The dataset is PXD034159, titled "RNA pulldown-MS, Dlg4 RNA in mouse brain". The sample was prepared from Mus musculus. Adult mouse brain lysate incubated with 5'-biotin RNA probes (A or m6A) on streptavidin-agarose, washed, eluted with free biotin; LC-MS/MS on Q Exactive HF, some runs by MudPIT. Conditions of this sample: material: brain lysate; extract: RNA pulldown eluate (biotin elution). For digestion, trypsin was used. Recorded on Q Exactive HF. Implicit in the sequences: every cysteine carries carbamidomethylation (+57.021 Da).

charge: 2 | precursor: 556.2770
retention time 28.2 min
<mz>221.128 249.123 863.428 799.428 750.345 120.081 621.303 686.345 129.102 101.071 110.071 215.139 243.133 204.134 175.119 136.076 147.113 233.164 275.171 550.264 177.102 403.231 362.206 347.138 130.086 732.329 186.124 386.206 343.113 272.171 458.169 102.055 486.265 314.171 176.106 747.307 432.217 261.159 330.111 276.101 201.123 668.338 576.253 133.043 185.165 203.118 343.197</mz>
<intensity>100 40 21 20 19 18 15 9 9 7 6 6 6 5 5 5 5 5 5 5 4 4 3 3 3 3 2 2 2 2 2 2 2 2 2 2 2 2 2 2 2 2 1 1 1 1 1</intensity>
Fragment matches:
ion	m/z
y(1) +K	147.113
y(2) +G	204.134
y(3) +A	275.171
y(4) +Q	403.231
y(5) +M[Oxidation]	550.264
y(6) +A	621.303
y(7) +E	750.345
y(8) +L	863.428
y(8)++	432.217
b(2) +TF	249.123
b(3) +L	362.206
y(1)-H2O	129.102
y(1)-NH3	130.086
y(2)-H2O	186.124
y(4)-NH3	386.206
y(5)-CH4SO	486.265
y(7)-CH4SO	686.345
y(7)-H2O	732.329
y(8)-CH4SO	799.428
a(2)	221.128
LE-CO internal	215.139
FL-CO internal	233.164
LE internal	243.133
FL internal	261.159
M[Oxidation]Q internal	276.101
LEA internal	314.171
AM[Oxidation]Q internal	347.138
immonium Q	101.071
immonium E	102.055
immonium F	120.081
Top hit: TFLEAM[Oxidation]QAGK [99%]
PTMs: oxidation on M6 | Elemental formula: C48H78N12O16S | Error: +1.3 ppm | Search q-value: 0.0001 | Species: Mus musculus | Observed mass: 1110.539 Da | Residues the ladder does not order: T1-F2